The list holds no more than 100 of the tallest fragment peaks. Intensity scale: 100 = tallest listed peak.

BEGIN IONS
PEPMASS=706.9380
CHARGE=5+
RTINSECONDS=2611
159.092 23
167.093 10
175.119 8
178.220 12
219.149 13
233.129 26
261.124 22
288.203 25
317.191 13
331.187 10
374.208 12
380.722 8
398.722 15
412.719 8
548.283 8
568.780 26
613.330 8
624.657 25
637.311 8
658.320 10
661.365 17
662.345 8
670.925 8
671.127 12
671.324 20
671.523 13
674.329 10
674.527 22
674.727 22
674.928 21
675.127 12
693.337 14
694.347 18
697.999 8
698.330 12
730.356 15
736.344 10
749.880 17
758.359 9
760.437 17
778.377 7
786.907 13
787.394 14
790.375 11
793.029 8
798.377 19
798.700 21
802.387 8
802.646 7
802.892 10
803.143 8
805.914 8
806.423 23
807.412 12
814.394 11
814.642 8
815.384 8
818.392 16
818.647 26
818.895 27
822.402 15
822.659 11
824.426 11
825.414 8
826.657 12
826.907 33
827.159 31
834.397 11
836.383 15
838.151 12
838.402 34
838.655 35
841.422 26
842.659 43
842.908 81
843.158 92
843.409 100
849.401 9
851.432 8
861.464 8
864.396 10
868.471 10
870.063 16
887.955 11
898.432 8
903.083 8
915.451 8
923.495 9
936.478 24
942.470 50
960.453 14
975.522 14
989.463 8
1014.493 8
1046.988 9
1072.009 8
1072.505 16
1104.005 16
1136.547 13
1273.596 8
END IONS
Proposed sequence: YPIEHGIITNWDDM[Oxidation]EKIWHH[Carbamidomethyl]TFYNELR
Conf.: 0.85
Molecular formula: C162H228N42O46S | Mass error: +0.6 ppm | Intensity explained: 29% | Measured neutral mass: 3529.654 Da | Order not shown by the fragments: E4-I8, D13-M14, E15-I17, Y23-E25
Fragment ions: y1 175.119, y2 288.203, y5 694.347, y6 841.422, y7 942.470, y8 1136.547, y8²⁺ 568.780, y9 1273.596, y9²⁺ 637.311, y10²⁺ 730.356, y13²⁺ 915.451, y15³⁺ 697.999, y16²⁺ 1104.005, y16³⁺ 736.344, y17³⁺ 798.377, y18³⁺ 836.383, y19³⁺ 870.063, y26⁵⁺ 674.329, b2 261.124, b3 374.208, b8 923.495, y11-NH3²⁺ 778.377, y16-CH4SO²⁺ 1072.009, a2 233.129, immonium W 159.092, y26⁵⁺+i 674.527, y26⁵⁺+2i 674.727, y26⁵⁺+3i 674.928, y15³⁺+i 698.330, y16-CH4SO²⁺+i 1072.505

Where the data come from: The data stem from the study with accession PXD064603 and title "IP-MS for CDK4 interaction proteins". This one is from Homo sapiens. Sample details: strain: HEK-293T; material: cells; genotype: Flag-CDK4 overexpression; treatment: anti-Flag immunoprecipitation; time: 48 h after transfection; extract: Flag M2-agarose pull-down, SDS-PAGE. Cleaved with trypsin. Instrument and fragmentation method: Orbitrap Fusion Lumos, HCD.